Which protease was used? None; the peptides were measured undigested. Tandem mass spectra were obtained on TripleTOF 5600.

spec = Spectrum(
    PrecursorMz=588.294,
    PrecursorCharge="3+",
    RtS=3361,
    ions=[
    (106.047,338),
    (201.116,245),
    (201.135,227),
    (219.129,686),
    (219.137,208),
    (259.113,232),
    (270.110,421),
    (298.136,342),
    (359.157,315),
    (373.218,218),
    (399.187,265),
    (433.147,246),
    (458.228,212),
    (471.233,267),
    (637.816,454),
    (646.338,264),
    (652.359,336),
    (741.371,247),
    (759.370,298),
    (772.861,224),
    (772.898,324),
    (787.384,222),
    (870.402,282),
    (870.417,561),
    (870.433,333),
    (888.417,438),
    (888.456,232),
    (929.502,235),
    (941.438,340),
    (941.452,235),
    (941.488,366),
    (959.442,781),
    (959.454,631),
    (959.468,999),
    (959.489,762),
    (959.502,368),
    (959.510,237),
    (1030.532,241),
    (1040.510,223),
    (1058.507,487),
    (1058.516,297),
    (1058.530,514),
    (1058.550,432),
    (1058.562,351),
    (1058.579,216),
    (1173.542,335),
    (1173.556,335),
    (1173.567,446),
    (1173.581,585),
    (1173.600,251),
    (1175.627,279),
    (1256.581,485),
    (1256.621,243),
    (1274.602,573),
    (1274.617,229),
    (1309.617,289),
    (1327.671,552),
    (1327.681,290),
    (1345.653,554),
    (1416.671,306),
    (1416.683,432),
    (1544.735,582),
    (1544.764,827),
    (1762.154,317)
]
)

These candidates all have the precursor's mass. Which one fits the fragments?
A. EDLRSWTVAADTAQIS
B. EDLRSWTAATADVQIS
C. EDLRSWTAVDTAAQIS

Selected: C, EDLRSWTAVDTAAQIS.

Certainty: 0.99
Peak assignments: [(959.468, "y10-NH3"), (959.454, "b8"), (1544.735, "b14"), (1274.602, "b11"), (870.417, "b7-H2O"), (1345.653, "b12"), (1327.671, "b12-H2O"), (1058.530, "b9"), (1256.581, "b11-H2O"), (637.816, "b11++"), (888.417, "b7"), (106.047, "y1"), (1173.556, "b10"), (359.157, "int. DTAA"), (1416.671, "b13"), (759.370, "a6"), (471.233, "b8-H2O++"), (201.116, "y2-H2O"), (1030.532, "a9"), (941.452, "b8-H2O"), (772.861, "b14++"), (1040.510, "b9-H2O"), (787.384, "b6"), (219.137, "y2")]